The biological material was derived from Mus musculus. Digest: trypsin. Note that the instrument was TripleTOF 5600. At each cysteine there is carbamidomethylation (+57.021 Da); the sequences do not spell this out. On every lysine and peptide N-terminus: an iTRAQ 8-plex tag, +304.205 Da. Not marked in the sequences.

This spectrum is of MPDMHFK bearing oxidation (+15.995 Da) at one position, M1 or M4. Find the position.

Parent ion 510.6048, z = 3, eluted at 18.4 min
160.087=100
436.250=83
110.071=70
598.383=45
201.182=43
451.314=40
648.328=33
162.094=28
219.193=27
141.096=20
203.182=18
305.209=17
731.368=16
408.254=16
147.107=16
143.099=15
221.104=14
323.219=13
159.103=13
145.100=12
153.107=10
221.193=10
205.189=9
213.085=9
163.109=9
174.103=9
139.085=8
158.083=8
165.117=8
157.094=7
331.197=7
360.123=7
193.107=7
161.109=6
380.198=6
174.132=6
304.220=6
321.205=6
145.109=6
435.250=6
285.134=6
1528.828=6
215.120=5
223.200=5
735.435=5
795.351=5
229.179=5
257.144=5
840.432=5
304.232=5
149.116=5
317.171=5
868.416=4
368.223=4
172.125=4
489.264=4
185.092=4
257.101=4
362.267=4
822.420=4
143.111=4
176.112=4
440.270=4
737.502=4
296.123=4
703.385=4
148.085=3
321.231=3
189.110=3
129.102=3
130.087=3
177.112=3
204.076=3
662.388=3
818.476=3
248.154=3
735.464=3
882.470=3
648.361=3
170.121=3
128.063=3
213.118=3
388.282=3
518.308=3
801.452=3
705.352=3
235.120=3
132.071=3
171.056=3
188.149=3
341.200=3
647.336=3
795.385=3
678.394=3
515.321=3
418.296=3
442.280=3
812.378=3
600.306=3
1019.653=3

Site = M4; peptide = MPDM[+15.9949]HFK. M4 fits b1 at 436.250, b3 at 648.328 and y4 at 882.470; the alternative, M1, fails to.

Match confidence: 0.98
Peak labels: immonium H = 110.071 | intact tag = 305.209 | y3 2+ = 368.223 | a1 = 408.254 | b1 = 436.250 | y1 = 451.314 | y2 = 598.383 | b3 = 648.328 | b4-CH4SO = 731.368 | y3 = 735.435 | b4 = 795.351 | y4-CH4SO = 818.476 | b5-CH4SO = 868.416 | y4 = 882.470